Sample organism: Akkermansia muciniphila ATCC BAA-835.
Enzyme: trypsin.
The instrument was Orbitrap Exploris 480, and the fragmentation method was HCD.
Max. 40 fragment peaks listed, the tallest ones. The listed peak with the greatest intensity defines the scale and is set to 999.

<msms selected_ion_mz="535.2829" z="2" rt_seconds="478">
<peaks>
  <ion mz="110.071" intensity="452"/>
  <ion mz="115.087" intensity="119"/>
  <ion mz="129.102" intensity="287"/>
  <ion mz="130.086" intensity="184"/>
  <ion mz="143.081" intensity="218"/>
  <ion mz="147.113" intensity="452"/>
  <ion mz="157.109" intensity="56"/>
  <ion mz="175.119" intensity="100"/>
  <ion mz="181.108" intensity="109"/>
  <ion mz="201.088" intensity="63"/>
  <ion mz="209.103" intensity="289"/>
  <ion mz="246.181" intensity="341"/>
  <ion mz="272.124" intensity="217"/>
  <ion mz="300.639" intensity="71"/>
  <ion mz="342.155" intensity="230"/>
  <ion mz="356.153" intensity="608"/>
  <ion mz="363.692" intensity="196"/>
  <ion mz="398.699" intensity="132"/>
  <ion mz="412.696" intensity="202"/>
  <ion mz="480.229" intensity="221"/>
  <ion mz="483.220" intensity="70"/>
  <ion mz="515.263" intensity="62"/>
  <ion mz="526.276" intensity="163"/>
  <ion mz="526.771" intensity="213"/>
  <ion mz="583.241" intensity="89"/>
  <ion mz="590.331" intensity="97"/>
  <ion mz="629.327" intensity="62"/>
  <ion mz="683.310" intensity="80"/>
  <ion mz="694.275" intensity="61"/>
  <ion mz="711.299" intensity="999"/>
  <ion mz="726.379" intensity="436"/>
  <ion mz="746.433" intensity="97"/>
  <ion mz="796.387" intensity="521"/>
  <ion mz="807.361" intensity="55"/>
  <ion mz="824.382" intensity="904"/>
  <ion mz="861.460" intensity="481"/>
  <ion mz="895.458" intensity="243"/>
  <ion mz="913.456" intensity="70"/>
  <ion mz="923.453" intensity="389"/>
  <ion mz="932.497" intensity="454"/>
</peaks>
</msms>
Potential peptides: {"RHADCQIVK": 0.99}
PTMs: none | Chemical formula: C44H76N16O13S | Monoisotopic mass: 1068.5498 Da | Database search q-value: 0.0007 | Protein: Large ribosomal subunit protein bL36 (rpmJ, B2ULH4) | Residues: 103-111 | Neutral mass: 1068.551 Da | Stretches of unproven order: H2-D4
Marked peaks: 110.07 -> imm H, 129.10 -> y1-18, 130.09 -> y1-17, 147.11 -> y1, 181.11 -> int(HA-28), 209.10 -> int(HA), 246.18 -> y2, 356.15 -> b6^2, 412.70 -> b7^2, 480.23 -> b4, 526.28 -> parent-18^2, 526.77 -> parent-17^2, 583.24 -> b5, 590.33 -> y5, 694.28 -> b6-17, 711.30 -> b6, 796.39 -> a7, 807.36 -> b7-17, 824.38 -> b7, 895.46 -> a8, 913.46 -> y8, 923.45 -> b8